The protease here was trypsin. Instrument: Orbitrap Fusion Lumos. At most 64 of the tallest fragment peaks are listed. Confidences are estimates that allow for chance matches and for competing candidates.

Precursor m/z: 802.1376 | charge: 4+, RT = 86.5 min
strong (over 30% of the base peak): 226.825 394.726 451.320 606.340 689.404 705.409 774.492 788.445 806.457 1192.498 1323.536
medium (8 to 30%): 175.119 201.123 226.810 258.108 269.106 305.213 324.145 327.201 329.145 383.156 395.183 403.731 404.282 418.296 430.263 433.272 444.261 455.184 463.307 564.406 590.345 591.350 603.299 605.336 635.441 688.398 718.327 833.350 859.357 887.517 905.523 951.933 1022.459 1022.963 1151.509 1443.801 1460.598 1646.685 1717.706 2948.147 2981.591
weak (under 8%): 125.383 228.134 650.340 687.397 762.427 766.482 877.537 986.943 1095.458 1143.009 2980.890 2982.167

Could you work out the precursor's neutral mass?
Applying (m/z − 1.00728) × 4 yields 3204.521 Da.

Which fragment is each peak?
175.119,y1
603.299,y4
718.327,y5
833.350,y6
1095.458,y8
1192.498,y9
1323.536,y10
1460.598,y11
1646.685,y12
1717.706,y13
859.357,y13(2+)
986.943,y16(2+)
1022.459,y17(2+)
404.282,b1
606.340,b3
705.409,b4
806.457,b5
905.523,b6
687.397,b4-H2O
788.445,b5-H2O
887.517,b6-H2O
201.123,int. VT
228.134,int. VQ
258.108,int. QE
269.106,int. HM
324.145,int. WH
327.201,int. AAAI
329.145,int. QEA
395.183,int. AWH
455.184,int. WHM
305.213,whole tag
1022.963,y17(2+) 13C

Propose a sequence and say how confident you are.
{"[TMTpro]-VSDVTVQEAAAIAWHMPFDDDQYHR": 0.99}

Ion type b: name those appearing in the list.
b1, b3, b4, b5 and b6.

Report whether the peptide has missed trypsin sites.
No site was missed.

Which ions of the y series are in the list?
y1, y4, y5, y6, y8, y9, y10, y11, y12, y13, y16 and y17.

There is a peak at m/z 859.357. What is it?
m/z 859.357 represents y13(2+), namely the last 13 residues (AWHMPFDDDQYHR), charge 2+.